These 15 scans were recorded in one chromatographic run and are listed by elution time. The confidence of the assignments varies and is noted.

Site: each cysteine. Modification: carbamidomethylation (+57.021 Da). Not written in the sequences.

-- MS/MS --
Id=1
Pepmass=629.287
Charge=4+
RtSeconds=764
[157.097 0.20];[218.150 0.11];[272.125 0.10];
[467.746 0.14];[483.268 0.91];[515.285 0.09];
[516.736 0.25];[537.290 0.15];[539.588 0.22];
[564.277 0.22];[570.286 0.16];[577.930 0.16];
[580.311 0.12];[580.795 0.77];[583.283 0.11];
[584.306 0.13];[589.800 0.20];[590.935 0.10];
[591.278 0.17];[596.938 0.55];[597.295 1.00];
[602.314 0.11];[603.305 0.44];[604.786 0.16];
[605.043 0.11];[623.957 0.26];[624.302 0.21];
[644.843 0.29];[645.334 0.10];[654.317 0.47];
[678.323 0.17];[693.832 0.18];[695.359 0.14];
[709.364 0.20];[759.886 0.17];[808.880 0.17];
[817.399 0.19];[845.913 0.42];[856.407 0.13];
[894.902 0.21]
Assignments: no assignments
Rank 1: none found

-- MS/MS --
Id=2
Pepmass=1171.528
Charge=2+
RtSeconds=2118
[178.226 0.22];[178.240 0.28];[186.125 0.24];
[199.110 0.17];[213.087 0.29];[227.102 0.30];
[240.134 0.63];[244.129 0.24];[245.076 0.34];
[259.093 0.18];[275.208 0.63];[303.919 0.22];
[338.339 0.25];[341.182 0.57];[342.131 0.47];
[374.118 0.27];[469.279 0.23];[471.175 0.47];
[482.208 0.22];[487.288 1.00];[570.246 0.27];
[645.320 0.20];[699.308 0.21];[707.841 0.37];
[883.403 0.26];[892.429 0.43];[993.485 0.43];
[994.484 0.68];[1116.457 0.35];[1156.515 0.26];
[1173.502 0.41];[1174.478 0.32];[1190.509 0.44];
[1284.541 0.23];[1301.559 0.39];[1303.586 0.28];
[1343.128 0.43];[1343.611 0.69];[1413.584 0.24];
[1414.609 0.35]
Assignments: no assignments
Rank 1: unassigned

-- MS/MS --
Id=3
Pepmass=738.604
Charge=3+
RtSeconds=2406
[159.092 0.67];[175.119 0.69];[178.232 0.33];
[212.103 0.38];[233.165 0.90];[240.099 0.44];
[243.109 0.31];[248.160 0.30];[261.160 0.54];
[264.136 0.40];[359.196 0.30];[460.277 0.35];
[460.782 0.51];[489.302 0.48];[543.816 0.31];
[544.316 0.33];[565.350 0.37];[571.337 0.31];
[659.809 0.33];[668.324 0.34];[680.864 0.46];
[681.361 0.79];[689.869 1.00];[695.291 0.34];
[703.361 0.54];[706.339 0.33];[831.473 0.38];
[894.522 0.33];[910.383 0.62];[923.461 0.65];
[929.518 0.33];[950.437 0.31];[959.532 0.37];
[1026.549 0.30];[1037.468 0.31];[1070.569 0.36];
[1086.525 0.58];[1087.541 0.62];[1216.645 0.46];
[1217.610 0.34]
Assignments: no assignments
Rank 1: none found

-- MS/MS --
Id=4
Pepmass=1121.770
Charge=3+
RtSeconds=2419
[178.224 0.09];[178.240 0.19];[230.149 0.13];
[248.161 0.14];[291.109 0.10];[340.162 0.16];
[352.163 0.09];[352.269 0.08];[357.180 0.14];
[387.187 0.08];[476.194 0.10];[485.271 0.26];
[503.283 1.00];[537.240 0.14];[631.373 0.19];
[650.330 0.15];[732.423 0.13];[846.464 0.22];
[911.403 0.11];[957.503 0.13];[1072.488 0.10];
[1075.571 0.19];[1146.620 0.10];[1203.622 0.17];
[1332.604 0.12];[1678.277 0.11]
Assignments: no assignments
Rank 1: none found

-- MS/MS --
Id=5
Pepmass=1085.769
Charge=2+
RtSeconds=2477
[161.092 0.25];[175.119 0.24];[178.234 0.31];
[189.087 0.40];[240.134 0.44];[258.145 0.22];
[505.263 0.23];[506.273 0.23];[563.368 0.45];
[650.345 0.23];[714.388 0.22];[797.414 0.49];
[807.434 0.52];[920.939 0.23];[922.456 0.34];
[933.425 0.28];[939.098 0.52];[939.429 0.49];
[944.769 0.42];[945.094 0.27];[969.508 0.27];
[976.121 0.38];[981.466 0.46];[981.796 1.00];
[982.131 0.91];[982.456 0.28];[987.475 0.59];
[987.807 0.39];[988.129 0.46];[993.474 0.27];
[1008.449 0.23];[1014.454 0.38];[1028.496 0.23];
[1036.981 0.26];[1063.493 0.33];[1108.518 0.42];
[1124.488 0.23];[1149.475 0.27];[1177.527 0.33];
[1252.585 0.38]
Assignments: no assignments
Rank 1: unknown

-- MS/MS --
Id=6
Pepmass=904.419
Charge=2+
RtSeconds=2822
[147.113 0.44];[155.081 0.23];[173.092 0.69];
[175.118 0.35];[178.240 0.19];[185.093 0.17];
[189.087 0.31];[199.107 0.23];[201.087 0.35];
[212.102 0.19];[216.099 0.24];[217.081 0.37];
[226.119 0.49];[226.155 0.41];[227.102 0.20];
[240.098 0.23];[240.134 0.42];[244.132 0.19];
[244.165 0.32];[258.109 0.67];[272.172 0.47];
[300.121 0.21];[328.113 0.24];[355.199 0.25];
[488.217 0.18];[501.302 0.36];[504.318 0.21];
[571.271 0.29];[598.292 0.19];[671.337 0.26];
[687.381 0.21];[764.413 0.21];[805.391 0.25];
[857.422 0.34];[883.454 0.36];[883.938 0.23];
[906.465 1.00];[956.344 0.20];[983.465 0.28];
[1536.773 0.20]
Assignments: no assignments
Rank 1: not identified

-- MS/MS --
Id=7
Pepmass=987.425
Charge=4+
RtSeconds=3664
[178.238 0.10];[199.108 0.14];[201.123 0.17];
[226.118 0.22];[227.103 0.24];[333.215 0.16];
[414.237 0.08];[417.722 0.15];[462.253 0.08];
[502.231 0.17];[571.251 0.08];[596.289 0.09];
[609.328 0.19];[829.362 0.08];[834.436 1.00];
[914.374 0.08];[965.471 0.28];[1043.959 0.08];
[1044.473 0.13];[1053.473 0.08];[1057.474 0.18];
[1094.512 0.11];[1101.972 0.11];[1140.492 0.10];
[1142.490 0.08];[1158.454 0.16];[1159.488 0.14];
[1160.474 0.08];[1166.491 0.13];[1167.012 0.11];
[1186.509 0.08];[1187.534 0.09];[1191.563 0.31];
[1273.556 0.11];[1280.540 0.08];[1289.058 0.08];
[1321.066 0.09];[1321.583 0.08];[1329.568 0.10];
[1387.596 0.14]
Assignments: 199.108: b4-17^2, 201.123: a2, 226.118: internal PQ, 227.103: internal PE, 333.215: y3, 414.237: b4, 417.722: y7^2, 462.253: y4, 502.231: internal PQFE, 596.289: y10^2, 609.328: y5, 834.436: y7, 965.471: y8, 1057.474: b10, 1094.512: y9, 1101.972: y19^2, 1159.488: y20^2, 1160.474: b22-17^2, 1186.509: b11, 1191.563: y10, 1273.556: b12, 1280.540: y22^2, 1329.568: b26-98^2, 1387.596: b14
Rank 1: DLKGPSSQEDESGGLEDS[Phospho]PDRGACSTPEMPQFESVK
Conf.: low
Also possible: DLKGPSSQEDESGGLEDSPDRGACST[Phospho]PEMPQFESVK - very low; DLKGPSSQEDESGGLEDSPDRGACS[Phospho]TPEMPQFESVK - very low
Too few site-determining ions to place the modification firmly.
Protein: Band 4.1-like protein 1 (Epb41l1, Q9Z2H5) | Protein's organism: Mus musculus

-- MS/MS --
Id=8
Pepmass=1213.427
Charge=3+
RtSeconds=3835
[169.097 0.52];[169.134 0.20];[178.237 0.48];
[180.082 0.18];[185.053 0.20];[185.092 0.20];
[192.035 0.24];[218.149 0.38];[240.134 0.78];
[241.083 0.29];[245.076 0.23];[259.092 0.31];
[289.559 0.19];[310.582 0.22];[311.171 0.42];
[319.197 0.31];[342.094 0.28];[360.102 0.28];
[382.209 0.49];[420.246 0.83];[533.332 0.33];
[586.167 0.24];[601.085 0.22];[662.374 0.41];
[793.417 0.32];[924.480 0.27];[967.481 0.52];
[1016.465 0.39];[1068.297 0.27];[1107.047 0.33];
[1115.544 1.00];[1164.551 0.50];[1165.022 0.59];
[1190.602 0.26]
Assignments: no assignments
Rank 1: none found

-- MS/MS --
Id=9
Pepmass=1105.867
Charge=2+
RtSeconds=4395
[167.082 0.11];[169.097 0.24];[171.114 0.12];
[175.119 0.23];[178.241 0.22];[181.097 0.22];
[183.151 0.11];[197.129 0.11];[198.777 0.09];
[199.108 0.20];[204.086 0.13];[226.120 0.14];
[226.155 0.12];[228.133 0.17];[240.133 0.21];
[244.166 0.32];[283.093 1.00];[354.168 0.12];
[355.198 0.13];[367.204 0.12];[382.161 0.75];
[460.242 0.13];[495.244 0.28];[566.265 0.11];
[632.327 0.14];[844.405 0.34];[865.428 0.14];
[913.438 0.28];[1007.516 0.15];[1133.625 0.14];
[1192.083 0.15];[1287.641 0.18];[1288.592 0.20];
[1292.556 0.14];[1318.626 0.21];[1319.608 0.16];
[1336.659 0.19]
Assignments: no assignments
Rank 1: unidentified

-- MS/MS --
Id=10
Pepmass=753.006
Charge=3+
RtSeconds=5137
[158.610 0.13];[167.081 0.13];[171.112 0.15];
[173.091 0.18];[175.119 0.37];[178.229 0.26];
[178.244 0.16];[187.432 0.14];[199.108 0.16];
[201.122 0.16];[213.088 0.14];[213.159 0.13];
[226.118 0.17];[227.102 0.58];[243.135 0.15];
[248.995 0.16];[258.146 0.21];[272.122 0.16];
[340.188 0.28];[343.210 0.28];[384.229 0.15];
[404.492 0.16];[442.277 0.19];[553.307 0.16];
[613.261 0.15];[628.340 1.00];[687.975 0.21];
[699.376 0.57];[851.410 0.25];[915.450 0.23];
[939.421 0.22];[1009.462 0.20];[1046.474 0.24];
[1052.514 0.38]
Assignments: no assignments
Rank 1: unassigned

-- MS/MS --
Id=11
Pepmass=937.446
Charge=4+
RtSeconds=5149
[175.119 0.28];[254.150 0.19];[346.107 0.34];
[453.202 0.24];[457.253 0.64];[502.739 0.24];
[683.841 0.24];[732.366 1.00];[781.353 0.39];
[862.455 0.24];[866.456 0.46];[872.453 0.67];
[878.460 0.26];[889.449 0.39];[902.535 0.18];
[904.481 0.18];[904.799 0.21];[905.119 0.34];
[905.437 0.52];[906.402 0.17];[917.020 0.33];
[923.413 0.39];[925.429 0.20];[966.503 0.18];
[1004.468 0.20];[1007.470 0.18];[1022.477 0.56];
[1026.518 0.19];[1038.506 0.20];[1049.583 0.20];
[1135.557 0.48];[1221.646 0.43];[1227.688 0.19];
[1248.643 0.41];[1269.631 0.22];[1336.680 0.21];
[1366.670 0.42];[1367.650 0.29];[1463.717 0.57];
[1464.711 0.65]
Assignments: no assignments
Rank 1: no confident match

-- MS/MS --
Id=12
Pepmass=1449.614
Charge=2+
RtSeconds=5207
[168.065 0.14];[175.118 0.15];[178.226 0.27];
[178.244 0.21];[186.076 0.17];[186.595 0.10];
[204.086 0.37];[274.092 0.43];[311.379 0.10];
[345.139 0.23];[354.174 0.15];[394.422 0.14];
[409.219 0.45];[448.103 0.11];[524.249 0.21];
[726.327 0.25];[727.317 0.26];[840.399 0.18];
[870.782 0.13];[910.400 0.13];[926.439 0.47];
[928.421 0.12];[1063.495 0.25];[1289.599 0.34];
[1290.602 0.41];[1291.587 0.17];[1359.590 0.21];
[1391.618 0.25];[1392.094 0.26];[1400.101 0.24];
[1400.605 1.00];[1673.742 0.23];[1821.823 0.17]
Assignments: no assignments
Rank 1: unidentified

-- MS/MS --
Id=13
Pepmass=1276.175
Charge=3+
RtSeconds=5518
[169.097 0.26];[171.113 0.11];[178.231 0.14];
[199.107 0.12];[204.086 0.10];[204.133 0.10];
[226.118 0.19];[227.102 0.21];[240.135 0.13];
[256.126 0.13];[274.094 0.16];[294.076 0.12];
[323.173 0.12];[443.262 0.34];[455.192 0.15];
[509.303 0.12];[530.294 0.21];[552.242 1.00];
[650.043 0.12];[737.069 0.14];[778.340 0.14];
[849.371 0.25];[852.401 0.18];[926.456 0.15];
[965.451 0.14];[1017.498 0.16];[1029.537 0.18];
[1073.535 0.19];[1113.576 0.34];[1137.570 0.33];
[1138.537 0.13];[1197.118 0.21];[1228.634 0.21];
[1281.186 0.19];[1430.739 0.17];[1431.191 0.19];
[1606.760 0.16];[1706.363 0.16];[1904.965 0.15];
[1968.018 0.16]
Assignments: no assignments
Rank 1: no confident match

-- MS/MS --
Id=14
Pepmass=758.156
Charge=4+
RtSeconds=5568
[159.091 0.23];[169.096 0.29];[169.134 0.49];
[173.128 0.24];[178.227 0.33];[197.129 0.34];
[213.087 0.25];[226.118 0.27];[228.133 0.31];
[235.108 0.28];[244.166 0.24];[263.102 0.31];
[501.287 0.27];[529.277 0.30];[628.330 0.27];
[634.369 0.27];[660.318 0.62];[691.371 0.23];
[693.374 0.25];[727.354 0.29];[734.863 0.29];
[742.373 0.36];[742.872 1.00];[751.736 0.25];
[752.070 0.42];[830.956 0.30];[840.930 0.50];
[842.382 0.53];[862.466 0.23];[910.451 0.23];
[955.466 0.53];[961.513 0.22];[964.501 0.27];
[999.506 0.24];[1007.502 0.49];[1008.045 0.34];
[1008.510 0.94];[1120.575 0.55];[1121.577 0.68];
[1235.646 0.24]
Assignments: no assignments
Rank 1: not identified

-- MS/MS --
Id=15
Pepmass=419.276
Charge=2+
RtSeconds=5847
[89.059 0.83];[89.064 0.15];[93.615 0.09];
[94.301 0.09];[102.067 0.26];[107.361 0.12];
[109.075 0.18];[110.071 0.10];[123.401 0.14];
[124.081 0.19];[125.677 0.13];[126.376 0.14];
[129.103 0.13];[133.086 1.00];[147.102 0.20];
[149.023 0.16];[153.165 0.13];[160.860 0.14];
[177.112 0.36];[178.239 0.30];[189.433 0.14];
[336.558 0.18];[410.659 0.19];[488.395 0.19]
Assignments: 110.071: imm H
Rank 1: KGIKVHR
Conf.: low
Also possible: none

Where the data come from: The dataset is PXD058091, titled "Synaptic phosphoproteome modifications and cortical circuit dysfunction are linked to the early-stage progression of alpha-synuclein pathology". Sample species: Mus musculus. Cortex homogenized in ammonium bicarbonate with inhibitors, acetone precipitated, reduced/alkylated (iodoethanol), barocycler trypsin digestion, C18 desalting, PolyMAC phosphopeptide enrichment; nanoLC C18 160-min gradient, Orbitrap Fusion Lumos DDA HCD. Sample details: strain: C57; material: sensorimotor cortex homogenate; treatment: monomeric alpha-synuclein (control); time: 3 months post-injection; extract: phosphopeptide enrichment (PolyMAC). Proteins were proteolysed with trypsin. The fragmentation method was HCD, and the measurements were made on Orbitrap Fusion Lumos.